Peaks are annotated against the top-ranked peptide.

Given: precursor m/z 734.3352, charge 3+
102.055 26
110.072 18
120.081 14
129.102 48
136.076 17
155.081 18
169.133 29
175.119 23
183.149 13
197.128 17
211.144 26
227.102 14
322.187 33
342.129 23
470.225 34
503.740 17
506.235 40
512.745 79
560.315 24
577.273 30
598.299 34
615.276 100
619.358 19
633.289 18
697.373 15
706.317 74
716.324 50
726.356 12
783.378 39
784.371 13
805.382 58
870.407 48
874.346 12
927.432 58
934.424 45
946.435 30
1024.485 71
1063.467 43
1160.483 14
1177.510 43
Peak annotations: y1 (175.119), y2 (322.187), y4 (598.299), y5 (726.356), y6 (783.378), y7 (870.407), y8 (927.432), y9 (1024.485), y9 2+ (512.745), b5 (506.235), b6 (577.273), b7 (706.317), b8 (805.382), b9 (934.424), b10 (1063.467), b11 (1177.510), y9-H2O 2+ (503.740), b11-NH3 (1160.483), int. PG (155.081), immonium E (102.055), immonium H (110.072), immonium F (120.081)
Best match: (pyro)-QGTVHAEVEENPGSGQFEFR
Reliability: confident
Runners-up: none
Modified residues: cyclisation to pyroglutamate on the N-terminus | Molecular formula: C95H137N27O34 | Monoisotopic mass: 2199.9821 Da | Precursor error: +0.7 ppm | Explained intensity: 63% | Cleavages seen: 14 of 19 | Source protein: Mitochondrial import inner membrane translocase subunit Tim21 (Timm21, Q8CCM6) | Position in protein: 203-222 | Species: Mus musculus | Residues whose order the peaks leave open: Q1-H5, F17-E18

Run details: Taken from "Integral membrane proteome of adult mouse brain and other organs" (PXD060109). The biological material was derived from Mus musculus. Conditions of this sample: genotype: wild type; material: heart; extract: integral membrane fraction (carbonate-extracted); time: adult. The protein sample was treated with trypsin for digestion.